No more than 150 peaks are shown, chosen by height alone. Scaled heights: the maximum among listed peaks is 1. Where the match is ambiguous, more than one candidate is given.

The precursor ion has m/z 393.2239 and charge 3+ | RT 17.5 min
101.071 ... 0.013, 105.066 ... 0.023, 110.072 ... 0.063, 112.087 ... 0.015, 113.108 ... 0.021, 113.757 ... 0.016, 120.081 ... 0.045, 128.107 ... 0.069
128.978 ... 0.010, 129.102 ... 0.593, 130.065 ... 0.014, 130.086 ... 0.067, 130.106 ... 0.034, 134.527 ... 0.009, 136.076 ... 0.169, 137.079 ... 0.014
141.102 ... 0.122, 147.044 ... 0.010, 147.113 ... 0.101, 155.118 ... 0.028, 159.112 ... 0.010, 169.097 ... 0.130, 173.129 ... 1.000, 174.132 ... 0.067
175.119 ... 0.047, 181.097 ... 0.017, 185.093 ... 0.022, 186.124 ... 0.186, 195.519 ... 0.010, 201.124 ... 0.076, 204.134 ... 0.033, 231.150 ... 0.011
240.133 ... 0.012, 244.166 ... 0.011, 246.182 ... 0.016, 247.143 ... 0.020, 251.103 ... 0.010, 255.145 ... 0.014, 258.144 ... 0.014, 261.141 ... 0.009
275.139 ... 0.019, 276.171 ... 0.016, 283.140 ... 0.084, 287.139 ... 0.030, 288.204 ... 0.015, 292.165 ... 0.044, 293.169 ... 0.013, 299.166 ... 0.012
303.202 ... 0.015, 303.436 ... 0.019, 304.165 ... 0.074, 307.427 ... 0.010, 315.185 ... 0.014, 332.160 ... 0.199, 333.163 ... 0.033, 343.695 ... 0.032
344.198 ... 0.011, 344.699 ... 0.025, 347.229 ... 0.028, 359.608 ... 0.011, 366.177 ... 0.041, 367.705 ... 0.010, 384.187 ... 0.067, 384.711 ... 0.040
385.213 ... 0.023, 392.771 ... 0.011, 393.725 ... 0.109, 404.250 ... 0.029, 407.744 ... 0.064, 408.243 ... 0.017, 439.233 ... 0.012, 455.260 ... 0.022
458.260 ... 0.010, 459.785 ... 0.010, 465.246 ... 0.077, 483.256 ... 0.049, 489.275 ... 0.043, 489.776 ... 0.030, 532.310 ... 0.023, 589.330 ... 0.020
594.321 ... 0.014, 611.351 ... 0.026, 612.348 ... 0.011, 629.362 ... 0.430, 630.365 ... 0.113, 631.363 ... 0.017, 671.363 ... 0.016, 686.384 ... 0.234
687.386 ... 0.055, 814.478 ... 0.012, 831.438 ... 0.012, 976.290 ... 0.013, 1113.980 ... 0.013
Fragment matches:
mz,ion
147.11,y_1
246.18,y_2
347.23,y_3
532.31,y_5
629.36,y_6
315.19,y_6 2+
814.48,y_7
407.74,y_7 2+
489.28,y_8 2+
201.12,b_2
831.44,b_7
129.10,y_1-H2O
130.09,y_1-NH3
458.26,y_4-NH3
258.14,y_5-NH3 2+
611.35,y_6-H2O
173.13,a_2
589.33,prec 2+
283.14,internal PGQ
384.19,internal PGQT
483.26,internal PGQTV
101.07,Imm-Q
136.08,Imm-Y
130.11,y_1-H2O M+1
137.08,Imm-Y M+1
174.13,a_2 M+1
408.24,y_7 2+ M+1
489.78,y_8 2+ M+1
630.37,y_6 M+1
631.36,y_6 M+2
Best match: SIYK(cam)PGQTVK
Confidence: moderate
Precursor neutral mass: 1176.650 Da

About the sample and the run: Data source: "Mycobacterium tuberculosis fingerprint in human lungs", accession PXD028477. Organisms in this study: Homo sapiens and Mycobacterium tuberculosis H37Rv. Sample details: material: exhaled breath condensate; extract: total protein, trypsin digest. Enzyme: trypsin. Acquisition was done on Q Exactive HF-X.